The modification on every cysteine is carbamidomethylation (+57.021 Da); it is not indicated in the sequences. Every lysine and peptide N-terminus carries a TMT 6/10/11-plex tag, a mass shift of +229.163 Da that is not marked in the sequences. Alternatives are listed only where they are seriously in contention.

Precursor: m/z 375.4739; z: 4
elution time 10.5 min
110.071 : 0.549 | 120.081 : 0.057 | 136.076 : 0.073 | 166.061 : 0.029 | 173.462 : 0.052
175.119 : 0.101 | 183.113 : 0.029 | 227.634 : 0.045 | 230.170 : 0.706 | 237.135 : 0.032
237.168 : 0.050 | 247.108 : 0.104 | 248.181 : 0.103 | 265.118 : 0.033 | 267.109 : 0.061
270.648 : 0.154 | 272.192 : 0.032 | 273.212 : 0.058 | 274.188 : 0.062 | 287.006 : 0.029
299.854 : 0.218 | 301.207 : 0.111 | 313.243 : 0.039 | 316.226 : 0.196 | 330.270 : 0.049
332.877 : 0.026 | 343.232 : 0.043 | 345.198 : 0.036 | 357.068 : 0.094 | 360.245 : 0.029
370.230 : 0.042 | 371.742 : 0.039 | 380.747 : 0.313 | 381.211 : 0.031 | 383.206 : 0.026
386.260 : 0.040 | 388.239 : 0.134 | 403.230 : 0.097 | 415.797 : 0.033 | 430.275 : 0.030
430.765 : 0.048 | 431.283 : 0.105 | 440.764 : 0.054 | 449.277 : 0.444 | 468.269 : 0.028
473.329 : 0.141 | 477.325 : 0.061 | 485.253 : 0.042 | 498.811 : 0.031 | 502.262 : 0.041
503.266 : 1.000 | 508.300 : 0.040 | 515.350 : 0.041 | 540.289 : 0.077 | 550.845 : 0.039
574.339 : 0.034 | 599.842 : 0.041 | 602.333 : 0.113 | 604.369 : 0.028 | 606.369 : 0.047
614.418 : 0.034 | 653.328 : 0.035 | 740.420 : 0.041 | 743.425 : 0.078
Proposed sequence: ASDVHEVRK
Estimated confidence: confident
Not ruled out: none in contention
Modifications: only the fixed ones | Molecular formula: C59[13C]8H113N17[15N]2O19 | Monoisotopic mass: 1497.8669 Da | Precursor error: -0.3 ppm | Explained intensity: 66% | Bonds covered: 6 of 8 | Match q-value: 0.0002 | Protein match: Pyruvate kinase PKM (PKM, P14618) | Protein positions: 248-256 | Protein's organism: Homo sapiens | Observed mass: 1497.866 Da | Order not fixed by the main ion series: V7-K9
Peaks accounted for: {"110.071": "Imm-H", "230.170": "whole tag", "237.135": "VH internal", "267.109": "HE internal", "273.212": "a1", "299.854": "y5^3+", "301.207": "b1", "316.226": "y3^2+", "332.877": "y6^3+", "360.245": "a2", "370.230": "b2-H2O", "371.742": "y4-H2O^2+", "380.747": "y4^2+", "388.239": "b2", "440.764": "y5-NH3^2+", "449.277": "y5^2+", "485.253": "b3-H2O", "498.811": "y6^2+", "503.266": "b3", "515.350": "y2-NH3", "574.339": "a4", "599.842": "y8^2+", "602.333": "b4", "614.418": "y3-NH3"}

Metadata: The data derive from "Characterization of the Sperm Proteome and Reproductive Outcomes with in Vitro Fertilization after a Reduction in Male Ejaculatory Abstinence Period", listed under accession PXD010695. This one is from Homo sapiens. The proteins had been digested by trypsin. The instrument in this experiment was Orbitrap Fusion; ions were fragmented by HCD.